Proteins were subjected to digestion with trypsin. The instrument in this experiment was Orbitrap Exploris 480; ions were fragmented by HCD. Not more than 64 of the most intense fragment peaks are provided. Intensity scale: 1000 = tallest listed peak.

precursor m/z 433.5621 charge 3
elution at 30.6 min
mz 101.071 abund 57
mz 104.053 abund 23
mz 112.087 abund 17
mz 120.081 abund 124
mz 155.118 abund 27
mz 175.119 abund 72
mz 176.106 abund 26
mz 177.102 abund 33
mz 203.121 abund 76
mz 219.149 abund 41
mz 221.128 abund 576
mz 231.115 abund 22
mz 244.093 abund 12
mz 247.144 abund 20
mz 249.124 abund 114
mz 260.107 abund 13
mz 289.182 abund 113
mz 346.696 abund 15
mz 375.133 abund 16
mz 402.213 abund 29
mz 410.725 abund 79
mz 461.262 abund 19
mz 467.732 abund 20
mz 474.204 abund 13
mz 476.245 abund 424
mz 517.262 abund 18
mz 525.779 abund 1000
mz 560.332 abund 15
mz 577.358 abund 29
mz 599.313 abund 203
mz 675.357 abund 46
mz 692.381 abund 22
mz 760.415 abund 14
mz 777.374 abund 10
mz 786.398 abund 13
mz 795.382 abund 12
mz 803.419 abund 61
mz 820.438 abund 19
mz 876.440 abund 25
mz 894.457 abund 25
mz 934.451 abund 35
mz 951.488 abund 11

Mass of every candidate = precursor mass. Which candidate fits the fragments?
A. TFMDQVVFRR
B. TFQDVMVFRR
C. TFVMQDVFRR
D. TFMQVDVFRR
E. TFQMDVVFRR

C

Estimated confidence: 0.99
What each peak is:
175.119 → y1
577.358 → y4
289.182 → y4 2+
692.381 → y5
346.696 → y5 2+
820.438 → y6
410.725 → y6 2+
951.488 → y7
476.245 → y7 2+
525.779 → y8 2+
599.313 → y9 2+
249.124 → b2
461.262 → y3-NH3
560.332 → y4-NH3
675.357 → y5-NH3
803.419 → y6-NH3
402.213 → y6-NH3 2+
934.451 → y7-NH3
467.732 → y7-NH3 2+
517.262 → y8-NH3 2+
231.115 → b2-H2O
221.128 → a2
219.149 → internal FV-CO
244.093 → internal QD
247.144 → internal FV
260.107 → internal MQ
375.133 → internal MQD
474.204 → internal VMQD
101.071 → imm. Q
104.053 → imm. M
112.087 → imm. R-NH3
120.081 → imm. F